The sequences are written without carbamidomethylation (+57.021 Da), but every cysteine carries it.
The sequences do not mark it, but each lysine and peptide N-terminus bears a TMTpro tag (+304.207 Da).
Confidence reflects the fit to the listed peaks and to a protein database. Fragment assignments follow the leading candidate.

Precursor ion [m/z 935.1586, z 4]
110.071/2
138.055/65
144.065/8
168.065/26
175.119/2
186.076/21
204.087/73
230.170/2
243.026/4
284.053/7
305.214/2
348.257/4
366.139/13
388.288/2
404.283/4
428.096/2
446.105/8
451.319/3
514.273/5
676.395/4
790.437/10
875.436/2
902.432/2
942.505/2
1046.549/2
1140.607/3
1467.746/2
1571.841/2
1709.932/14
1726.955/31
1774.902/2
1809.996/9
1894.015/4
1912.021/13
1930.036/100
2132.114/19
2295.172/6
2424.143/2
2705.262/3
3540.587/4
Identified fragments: 138.055 is HexNAc fragment oxonium; 144.065 is HexNAc fragment oxonium; 168.065 is HexNAc-2H2O oxonium; 186.076 is HexNAc-H2O oxonium; 204.087 is HexNAc oxonium; 305.214 is cleaved tag; 366.139 is HexHexNAc oxonium; 404.283 is b1; 451.319 is y1; 676.395 is b4; 790.437 is b5; 1726.955 is Y0; 1930.036 is Y1; 2295.172 is Y3
Possible peptides:
1. VSGQNPTSSNK with an N-glycan of about 2011 Da, composition not settled [90%]

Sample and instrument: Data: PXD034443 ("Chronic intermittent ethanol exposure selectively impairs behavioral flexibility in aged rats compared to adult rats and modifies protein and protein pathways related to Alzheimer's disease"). The sample originates from Rattus norvegicus. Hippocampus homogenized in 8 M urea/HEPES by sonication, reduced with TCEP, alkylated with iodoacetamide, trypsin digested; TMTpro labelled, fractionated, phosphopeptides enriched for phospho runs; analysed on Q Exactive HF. Conditions of this sample: material: hippocampus; time: young adult (8 weeks old at start); extract: phosphopeptide enrichment; tmt mix: ethanol gavage and water gavage rats; fraction: 3. Digestion: trypsin. Tandem mass spectra were obtained on Q Exactive HF.